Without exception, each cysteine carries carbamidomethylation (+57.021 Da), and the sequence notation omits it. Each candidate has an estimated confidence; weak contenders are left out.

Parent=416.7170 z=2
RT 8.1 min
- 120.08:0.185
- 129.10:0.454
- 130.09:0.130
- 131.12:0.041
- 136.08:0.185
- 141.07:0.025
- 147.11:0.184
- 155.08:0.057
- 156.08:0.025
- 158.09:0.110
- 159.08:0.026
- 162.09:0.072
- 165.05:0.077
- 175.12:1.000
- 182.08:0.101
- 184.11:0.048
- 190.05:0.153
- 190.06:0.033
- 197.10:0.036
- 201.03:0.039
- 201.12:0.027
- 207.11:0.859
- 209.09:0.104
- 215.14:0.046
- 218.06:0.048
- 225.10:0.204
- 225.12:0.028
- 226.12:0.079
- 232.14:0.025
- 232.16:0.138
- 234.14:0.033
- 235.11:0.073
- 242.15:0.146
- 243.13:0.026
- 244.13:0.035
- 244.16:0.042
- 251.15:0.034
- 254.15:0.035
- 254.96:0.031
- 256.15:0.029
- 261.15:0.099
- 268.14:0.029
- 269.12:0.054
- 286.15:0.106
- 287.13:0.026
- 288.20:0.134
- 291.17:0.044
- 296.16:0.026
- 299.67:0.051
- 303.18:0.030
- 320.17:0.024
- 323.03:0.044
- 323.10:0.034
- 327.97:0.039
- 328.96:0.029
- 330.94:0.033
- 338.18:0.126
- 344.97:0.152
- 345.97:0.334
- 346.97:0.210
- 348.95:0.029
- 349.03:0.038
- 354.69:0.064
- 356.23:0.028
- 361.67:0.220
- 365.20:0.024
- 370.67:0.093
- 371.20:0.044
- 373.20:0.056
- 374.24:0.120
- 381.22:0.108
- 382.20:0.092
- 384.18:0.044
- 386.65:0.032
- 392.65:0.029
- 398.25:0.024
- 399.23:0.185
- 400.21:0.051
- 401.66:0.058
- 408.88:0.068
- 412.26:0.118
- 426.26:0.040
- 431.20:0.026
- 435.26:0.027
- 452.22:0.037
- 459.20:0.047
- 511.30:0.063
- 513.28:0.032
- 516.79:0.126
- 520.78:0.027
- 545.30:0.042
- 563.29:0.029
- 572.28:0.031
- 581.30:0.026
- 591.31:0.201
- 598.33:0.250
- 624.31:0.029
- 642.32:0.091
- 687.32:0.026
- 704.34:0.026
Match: SFHSLNK
P(correct): 0.65
Runners-up: SFSHLNK - 0.35
Two adjacent residues could be the other way round.
Explained peaks (best match): 147.11 y1, 261.15 y2, 374.24 y3, 598.33 y5, 299.67 y5²⁺, 373.20 y6²⁺, 235.11 b2, 459.20 b4, 572.28 b5, 129.10 y1-H2O, 130.09 y1-NH3, 244.13 y2-NH3, 356.23 y3-H2O, 581.30 y5-NH3, 207.11 a2, 431.20 a4, 320.17 internal-HSL-H2O, 338.18 internal-HSL, 452.22 internal-HSLN, 120.08 imm F

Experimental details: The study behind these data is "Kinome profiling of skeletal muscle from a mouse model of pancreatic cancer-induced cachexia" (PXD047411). organism=Mus musculus. Recorded for this sample: strain: C57BL/6J; material: quadriceps muscle; extract: multiplexed kinase inhibitor bead enrichment. The protease used was trypsin. Setup: Q Exactive HF, HCD.